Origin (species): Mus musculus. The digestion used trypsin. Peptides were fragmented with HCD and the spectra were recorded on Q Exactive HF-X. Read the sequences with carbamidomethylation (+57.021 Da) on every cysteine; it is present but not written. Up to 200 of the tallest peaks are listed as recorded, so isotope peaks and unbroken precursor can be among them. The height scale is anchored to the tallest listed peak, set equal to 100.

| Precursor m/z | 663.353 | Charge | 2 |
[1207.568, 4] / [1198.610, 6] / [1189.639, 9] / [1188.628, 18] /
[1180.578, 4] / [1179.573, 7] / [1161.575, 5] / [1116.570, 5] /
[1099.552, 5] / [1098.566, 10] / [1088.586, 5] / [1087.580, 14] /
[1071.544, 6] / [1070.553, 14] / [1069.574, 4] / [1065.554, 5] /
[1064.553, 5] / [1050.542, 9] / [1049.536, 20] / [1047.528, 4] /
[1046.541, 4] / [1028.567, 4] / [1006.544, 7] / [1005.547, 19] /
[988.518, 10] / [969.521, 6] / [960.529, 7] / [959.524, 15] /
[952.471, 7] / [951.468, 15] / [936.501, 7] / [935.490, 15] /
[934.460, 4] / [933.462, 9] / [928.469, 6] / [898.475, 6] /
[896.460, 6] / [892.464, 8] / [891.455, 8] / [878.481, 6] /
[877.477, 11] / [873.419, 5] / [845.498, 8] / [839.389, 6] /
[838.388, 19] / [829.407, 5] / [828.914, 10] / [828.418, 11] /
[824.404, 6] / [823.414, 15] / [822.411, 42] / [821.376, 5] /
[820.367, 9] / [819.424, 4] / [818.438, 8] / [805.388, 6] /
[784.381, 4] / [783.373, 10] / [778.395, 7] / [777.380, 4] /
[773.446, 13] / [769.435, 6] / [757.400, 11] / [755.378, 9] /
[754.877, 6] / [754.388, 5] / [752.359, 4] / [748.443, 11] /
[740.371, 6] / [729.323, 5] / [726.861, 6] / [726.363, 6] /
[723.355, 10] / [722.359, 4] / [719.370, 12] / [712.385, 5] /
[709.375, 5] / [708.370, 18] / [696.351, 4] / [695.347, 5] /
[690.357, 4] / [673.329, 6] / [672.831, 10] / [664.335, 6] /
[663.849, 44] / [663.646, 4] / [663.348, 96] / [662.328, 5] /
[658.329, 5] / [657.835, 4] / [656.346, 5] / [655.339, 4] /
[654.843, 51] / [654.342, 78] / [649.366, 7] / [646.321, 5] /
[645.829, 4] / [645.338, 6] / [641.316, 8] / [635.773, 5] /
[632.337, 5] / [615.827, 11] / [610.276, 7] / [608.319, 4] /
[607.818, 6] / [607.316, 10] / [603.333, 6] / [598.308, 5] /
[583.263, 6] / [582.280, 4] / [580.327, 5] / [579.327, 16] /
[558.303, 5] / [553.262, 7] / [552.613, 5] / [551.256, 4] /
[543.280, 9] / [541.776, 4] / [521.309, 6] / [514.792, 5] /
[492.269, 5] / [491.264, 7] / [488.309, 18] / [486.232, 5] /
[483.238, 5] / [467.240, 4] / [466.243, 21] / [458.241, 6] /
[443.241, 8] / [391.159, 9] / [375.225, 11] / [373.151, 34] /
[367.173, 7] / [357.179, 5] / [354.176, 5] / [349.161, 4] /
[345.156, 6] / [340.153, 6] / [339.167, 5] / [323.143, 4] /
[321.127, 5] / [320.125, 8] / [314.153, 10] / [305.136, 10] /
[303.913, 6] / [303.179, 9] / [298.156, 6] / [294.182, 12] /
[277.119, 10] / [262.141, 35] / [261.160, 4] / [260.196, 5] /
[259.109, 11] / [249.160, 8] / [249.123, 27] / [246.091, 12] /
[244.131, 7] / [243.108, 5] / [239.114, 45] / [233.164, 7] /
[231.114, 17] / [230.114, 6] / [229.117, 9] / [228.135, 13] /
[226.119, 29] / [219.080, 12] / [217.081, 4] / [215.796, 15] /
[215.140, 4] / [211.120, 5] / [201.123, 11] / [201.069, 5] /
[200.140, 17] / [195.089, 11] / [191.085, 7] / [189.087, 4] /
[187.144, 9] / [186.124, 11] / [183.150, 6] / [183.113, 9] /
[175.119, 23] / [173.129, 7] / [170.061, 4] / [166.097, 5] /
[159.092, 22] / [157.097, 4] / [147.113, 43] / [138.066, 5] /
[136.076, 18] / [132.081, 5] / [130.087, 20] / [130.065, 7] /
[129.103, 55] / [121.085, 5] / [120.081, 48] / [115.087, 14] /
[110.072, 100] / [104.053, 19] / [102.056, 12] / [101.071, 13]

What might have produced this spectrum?
HTQWGLDLLDK, 90%

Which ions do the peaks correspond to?
ion	m/z
y(1)	147.113
y(2)	262.141
y(3)	375.225
y(4)	488.309
y(5)	603.333
y(7)	773.446
y(8)	959.524
y(9)	1087.580
y(10)	1188.628
b(2)	239.114
b(3)	367.173
b(5)	610.276
b(6)	723.355
b(7)	838.388
b(8)	951.468
b(9)	1064.553
b(10)	1179.573
y(1)-H2O	129.103
y(1)-NH3	130.087
y(2)-H2O	244.131
y(9)-H2O	1069.574
y(9)-NH3	1070.553
b(3)-H2O	349.161
b(7)-H2O	820.367
b(8)-H2O	933.462
b(8)-H2O++	467.240
b(9)-H2O	1046.541
b(9)-NH3	1047.528
b(10)-H2O	1161.575
a(2)	211.120
a(5)	582.280
precursor-H2O++	654.342
precursor++	663.348
Imm-Q	101.071
Imm-H	110.072
Imm-W	159.092
precursor-H2O++ isotope	654.843
precursor-H2O++ 2nd isotope	655.339
precursor++ isotope	663.849
b(7)-H2O isotope	821.376
b(7) isotope	839.389
b(8)-H2O isotope	934.460
b(8) isotope	952.471
y(8) isotope	960.529
b(9) isotope	1065.554
y(9) isotope	1088.586
b(10) isotope	1180.578
y(10) isotope	1189.639

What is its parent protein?
Cdc42-interacting protein 4 (Trip10, Q8CJ53), residues 17 to 27.